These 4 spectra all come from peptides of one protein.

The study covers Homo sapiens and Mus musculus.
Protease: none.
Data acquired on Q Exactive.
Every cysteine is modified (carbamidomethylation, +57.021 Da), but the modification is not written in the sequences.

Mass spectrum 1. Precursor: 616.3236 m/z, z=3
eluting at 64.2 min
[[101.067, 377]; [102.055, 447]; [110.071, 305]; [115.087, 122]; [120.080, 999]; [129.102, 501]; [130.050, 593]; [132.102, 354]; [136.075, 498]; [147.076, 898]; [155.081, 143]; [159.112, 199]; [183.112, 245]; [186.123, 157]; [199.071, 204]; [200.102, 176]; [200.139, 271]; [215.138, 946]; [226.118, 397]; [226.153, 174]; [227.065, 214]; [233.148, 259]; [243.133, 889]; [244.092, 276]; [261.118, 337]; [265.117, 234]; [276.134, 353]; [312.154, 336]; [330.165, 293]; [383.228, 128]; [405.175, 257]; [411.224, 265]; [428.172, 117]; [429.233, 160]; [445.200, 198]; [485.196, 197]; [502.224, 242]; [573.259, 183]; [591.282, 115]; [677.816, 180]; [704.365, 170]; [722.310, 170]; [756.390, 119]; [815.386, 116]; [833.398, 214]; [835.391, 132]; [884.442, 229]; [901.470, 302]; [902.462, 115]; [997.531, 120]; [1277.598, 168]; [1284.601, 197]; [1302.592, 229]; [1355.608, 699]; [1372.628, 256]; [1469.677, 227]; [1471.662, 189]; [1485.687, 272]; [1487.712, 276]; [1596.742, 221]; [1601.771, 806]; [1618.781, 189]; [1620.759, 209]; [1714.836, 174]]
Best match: LESVFQELGKLTGPSNQ
Match probability: 99%
Interpreted peaks: 102.055 (immonium E) | 120.080 (immonium F) | 130.050 (y1-NH3) | 147.076 (y1) | 155.081 (int GP) | 186.123 (int GK) | 215.138 (a2) | 243.133 (b2) | 244.092 (y2-NH3) | 261.118 (y2) | 276.134 (int FQ) | 312.154 (b3-H2O) | 330.165 (b3) | 405.175 (int FQE) | 411.224 (b4-H2O) | 428.172 (y4-NH3) | 429.233 (b4) | 445.200 (y4) | 485.196 (y5-NH3) | 502.224 (y5) | 704.365 (b6) | 815.386 (b7-H2O) | 833.398 (b7) | 884.442 (y9-NH3) | 901.470 (y9) | 902.462 (y9 iso1) | 997.531 (y10-NH3)

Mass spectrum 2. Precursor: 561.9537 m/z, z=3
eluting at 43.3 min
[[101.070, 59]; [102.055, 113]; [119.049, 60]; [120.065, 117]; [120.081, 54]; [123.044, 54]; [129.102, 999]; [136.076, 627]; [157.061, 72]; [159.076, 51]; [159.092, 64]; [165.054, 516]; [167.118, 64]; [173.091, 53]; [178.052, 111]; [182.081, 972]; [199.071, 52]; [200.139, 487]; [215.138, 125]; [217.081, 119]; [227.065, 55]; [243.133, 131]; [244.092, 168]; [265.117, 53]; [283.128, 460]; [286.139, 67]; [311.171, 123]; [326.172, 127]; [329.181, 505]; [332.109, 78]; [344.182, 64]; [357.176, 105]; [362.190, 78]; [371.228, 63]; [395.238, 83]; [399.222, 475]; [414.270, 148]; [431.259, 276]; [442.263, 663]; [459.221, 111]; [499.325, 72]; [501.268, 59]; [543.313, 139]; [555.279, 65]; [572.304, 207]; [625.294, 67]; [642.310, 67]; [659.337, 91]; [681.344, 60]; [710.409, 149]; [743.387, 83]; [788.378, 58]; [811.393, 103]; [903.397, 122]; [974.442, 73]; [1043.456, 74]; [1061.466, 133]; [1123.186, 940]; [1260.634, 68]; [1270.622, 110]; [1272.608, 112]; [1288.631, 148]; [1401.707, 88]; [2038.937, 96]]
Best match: SKDQLSEDASKVITY
Match probability: 98%
Interpreted peaks: 101.070 (immonium Q) | 102.055 (immonium E) | 136.076 (immonium Y) | 182.081 (y1) | 265.117 (y2-H2O) | 283.128 (y2) | 311.171 (int QLS-H2O) | 329.181 (int QLS) | 332.109 (int SED) | 357.176 (int DQL) | 459.221 (b4) | 555.279 (b5-NH3) | 572.304 (b5) | 642.310 (b6-NH3) | 659.337 (b6) | 710.409 (y6) | 743.387 (b14-NH3^2+) | 788.378 (b7) | 903.397 (b8) | 974.442 (b9) | 1043.456 (b10-H2O) | 1061.466 (b10) | 1260.634 (a12) | 1270.622 (b12-H2O) | 1288.631 (b12) | 1401.707 (b13)

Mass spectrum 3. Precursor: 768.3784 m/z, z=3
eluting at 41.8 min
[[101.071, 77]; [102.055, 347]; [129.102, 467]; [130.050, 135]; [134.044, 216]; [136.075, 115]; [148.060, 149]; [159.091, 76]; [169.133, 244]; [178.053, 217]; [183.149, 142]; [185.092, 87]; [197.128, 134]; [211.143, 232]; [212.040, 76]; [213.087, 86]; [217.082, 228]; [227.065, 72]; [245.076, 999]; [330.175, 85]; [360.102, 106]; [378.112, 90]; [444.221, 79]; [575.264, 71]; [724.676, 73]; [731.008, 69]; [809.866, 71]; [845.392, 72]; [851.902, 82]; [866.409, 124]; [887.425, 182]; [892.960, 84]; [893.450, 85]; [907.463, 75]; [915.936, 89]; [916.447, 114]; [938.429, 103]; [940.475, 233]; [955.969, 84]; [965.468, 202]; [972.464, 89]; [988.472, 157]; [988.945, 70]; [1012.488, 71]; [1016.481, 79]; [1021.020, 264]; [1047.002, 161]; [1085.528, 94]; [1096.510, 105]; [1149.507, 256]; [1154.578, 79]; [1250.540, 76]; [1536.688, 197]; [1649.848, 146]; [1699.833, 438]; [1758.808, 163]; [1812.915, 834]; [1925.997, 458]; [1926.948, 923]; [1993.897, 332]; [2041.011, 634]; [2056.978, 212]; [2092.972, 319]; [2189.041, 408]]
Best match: IPVGSLKNEDTPNRQYLDED
Match probability: 99%
Interpreted peaks: 101.071 (immonium Q) | 102.055 (immonium E) | 134.044 (y1) | 136.075 (immonium Y) | 169.133 (int PV-CO) | 183.149 (a2) | 197.128 (int PV) | 211.143 (b2) | 217.082 (int DT) | 245.076 (y2-H2O) | 360.102 (y3-H2O) | 378.112 (y3) | 575.264 (y9^2+) | 938.429 (y7) | 988.945 (y17-NH3^2+) | 1012.488 (b18-NH3^2+) | 1021.020 (b18^2+) | 1047.002 (y18^2+) | 1085.528 (b19^2+) | 1149.507 (y9) | 1154.578 (b11) | 1250.540 (y10) | 1649.848 (b15) | 1812.915 (b16) | 1925.997 (b17) | 1993.897 (y17) | 2041.011 (b18) | 2092.972 (y18)

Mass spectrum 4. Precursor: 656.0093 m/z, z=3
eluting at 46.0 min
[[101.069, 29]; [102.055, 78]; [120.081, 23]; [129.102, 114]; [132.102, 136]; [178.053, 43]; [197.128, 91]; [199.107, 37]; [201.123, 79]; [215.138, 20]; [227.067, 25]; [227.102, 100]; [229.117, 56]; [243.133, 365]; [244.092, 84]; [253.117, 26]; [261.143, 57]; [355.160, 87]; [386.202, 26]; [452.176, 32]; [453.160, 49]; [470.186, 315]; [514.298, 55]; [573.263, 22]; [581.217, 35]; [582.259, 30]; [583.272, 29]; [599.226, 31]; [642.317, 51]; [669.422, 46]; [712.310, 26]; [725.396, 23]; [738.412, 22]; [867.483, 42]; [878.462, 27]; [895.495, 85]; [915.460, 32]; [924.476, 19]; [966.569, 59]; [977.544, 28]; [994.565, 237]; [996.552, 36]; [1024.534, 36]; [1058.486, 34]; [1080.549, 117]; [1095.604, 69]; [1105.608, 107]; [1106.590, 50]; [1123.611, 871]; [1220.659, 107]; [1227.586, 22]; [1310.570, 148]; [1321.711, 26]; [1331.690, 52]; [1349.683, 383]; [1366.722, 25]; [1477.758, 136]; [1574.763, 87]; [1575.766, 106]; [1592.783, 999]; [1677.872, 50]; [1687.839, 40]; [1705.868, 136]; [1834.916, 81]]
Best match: KAGEKPNGLVEPEQDLEL
Match probability: 99%
Interpreted peaks: 101.069 (immonium Q) | 102.055 (immonium E) | 120.081 (b3-H2O^2+) | 132.102 (y1) | 199.107 (int EP-CO) | 201.123 (int VE-CO) | 227.102 (int EP) | 229.117 (int VE) | 243.133 (y2-H2O) | 244.092 (int QD) | 261.143 (y2) | 355.160 (int PEQ) | 386.202 (b4) | 470.186 (int PEQD) | 514.298 (b5) | 583.272 (int PEQDL) | 712.310 (int PEQDLE) | 725.396 (b7) | 878.462 (b9-NH3) | 895.495 (b9) | 966.569 (a10) | 977.544 (b10-NH3) | 994.565 (b10) | 1095.604 (a11) | 1106.590 (b11-NH3) | 1123.611 (b11) | 1220.659 (b12) | 1331.690 (b13-H2O) | 1477.758 (b14) | 1574.763 (b15-H2O) | 1575.766 (b15-NH3) | 1592.783 (b15) | 1677.872 (a16) | 1705.868 (b16) | 1834.916 (b17)

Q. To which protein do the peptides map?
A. Secretogranin-2 (Scg2, Q03517, Mus musculus).

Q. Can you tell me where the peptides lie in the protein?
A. LESVFQELGKLTGPSNQ (200-216), SKDQLSEDASKVITY (301-315), KAGEKPNGLVEPEQDLEL (372-389), IPVGSLKNEDTPNRQYLDED (569-588).

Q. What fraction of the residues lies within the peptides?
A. 70 of the 617 residues, or 11%.